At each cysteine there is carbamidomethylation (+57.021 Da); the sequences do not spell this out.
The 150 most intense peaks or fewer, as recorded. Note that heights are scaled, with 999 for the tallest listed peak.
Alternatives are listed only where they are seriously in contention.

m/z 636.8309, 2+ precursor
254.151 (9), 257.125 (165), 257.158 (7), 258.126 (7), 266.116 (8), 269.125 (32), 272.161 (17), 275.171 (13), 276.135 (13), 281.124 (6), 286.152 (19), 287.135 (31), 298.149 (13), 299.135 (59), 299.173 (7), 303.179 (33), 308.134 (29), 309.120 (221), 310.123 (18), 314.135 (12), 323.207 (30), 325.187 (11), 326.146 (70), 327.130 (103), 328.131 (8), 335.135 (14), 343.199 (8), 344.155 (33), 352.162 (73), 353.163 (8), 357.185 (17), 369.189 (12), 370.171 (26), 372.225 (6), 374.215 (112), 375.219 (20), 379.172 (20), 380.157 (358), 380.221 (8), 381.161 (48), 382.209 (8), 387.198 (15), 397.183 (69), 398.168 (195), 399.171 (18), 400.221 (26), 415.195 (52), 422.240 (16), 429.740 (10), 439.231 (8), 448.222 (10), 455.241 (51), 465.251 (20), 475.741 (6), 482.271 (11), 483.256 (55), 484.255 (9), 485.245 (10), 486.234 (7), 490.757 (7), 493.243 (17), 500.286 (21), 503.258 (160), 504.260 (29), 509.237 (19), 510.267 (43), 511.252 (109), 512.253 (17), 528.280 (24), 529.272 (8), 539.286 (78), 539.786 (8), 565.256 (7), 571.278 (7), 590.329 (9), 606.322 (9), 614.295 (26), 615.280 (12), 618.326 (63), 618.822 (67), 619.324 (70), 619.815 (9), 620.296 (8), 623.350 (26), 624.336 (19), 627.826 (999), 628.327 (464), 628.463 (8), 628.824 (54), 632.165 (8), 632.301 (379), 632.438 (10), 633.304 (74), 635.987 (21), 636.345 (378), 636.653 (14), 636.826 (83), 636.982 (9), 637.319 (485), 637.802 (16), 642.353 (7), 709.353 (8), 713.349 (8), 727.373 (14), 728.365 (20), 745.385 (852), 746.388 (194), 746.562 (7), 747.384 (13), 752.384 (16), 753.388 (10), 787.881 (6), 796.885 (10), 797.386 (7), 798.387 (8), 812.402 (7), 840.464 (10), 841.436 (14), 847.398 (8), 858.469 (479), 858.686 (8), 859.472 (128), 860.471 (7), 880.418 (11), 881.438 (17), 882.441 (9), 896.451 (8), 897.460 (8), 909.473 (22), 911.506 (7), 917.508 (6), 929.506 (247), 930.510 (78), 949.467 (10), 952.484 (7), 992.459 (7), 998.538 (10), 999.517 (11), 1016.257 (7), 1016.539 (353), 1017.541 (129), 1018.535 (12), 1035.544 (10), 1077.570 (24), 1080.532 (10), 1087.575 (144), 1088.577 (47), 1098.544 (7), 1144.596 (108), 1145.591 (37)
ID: QGASAILEEAQR, 99%
Calculated mass: 1271.6470 Da | Error: +0.2 ppm | Explained intensity: 68% | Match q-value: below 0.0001 | Species: Myxococcus xanthus
Peaks accounted for: {"254.151": "SAI-18 internal", "257.125": "b3", "258.126": "b3 M+1", "272.161": "SAI internal", "286.152": "y2-17", "287.135": "GASA internal", "303.179": "y2", "326.146": "b4-18", "327.130": "b4-17", "328.131": "b4-17 M+1", "343.199": "ASAI internal", "344.155": "b4", "357.185": "y3-17", "374.215": "y3", "375.219": "y3 M+1", "387.198": "a5", "397.183": "b5-18", "398.168": "b5-17", "399.171": "b5-17 M+1", "415.195": "b5", "429.740": "y7(2+)", "485.245": "y4-18", "486.234": "y4-17", "500.286": "a6", "503.258": "y4", "504.260": "y4 M+1", "510.267": "b6-18", "511.252": "b6-17", "512.253": "b6-17 M+1", "528.280": "b6", "614.295": "y5-18", "615.280": "y5-17", "623.350": "b7-18", "624.336": "b7-17", "627.826": "parent-18(2+)", "628.327": "parent-18(2+) M+1", "628.824": "parent-18(2+) M+2", "632.301": "y5", "633.304": "y5 M+1", "727.373": "y6-18", "728.365": "y6-17", "745.385": "y6", "746.388": "y6 M+1", "840.464": "y7-18", "841.436": "y7-17", "858.469": "y7", "859.472": "y7 M+1", "860.471": "y7 M+2", "881.438": "b9-18", "882.441": "b9-18 M+1", "929.506": "y8", "930.510": "y8 M+1", "999.517": "y9-17", "1016.539": "y9", "1017.541": "y9 M+1", "1080.532": "b11-18", "1087.575": "y10", "1088.577": "y10 M+1", "1098.544": "b11", "1144.596": "y11", "1145.591": "y11 M+1"}

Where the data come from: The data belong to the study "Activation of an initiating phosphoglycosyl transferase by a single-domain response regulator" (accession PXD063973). Taxon: Myxococcus xanthus DK 1622. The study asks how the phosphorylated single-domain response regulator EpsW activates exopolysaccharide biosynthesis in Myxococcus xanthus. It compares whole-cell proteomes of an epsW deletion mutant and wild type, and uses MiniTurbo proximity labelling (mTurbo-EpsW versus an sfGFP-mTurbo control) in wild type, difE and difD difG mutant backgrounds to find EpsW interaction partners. Cells grown exponentially in 1% CTT broth; whole-cell SLS lysis, trypsin digest and DIA, or biotin labelling, streptavidin pull-down and on-bead digest with DDA; nanoLC C18, Orbitrap Exploris 480, HCD. Experimental condition: strain: DK1622 background; material: cells. Cleaved with trypsin. Run on Orbitrap Exploris 480, fragmented with HCD.